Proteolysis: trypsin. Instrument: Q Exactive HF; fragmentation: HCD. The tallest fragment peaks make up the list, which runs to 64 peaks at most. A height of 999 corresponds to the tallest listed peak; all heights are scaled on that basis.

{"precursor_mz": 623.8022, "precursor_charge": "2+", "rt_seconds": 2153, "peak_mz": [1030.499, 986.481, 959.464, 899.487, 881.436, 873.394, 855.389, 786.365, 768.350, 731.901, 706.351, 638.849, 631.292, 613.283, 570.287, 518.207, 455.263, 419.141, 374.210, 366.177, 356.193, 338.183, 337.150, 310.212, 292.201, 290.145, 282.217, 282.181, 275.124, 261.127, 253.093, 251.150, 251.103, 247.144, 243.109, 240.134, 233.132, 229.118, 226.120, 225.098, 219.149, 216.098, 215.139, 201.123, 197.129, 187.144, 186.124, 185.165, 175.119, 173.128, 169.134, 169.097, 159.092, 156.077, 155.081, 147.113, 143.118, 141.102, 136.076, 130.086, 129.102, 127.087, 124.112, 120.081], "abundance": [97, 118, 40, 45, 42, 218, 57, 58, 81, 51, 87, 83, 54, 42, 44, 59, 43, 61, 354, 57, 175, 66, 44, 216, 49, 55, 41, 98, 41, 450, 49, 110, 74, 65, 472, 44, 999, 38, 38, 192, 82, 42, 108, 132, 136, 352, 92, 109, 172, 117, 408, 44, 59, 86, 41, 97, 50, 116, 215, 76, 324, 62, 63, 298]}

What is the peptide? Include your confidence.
{"M[+15.9949]LISSEDVLHS": 0.99}

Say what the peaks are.
173.128: int. IS-CO
197.129: b(2)-CH4SO
201.123: int. IS
225.098: y(2)-H2O
233.132: a(2)
243.109: y(2)
251.150: int. LH
261.127: b(2)
310.212: b(3)-CH4SO
338.183: y(3)-H2O
356.193: y(3)
374.210: b(3)
419.141: int. SSED
455.263: y(4)
570.287: y(5)
768.350: y(7)-H2O
786.365: y(7)
855.389: y(8)-H2O
873.394: y(8)
986.481: y(9)

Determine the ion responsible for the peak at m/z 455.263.
Ion: y(4). m/z: 455.263. Corresponds to the last 4 residues (VLHS), charge 1+.

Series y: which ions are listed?
y2, y3, y4, y5, y7, y8 and y9.

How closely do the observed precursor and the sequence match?
Since the calculated m/z is 623.8028, the error works out to -1.0 ppm.

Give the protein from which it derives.
Cytochrome c oxidase subunit 2 (Mtco2, P00405), residues 152 to 162 (other genes whose proteins hold it: 1).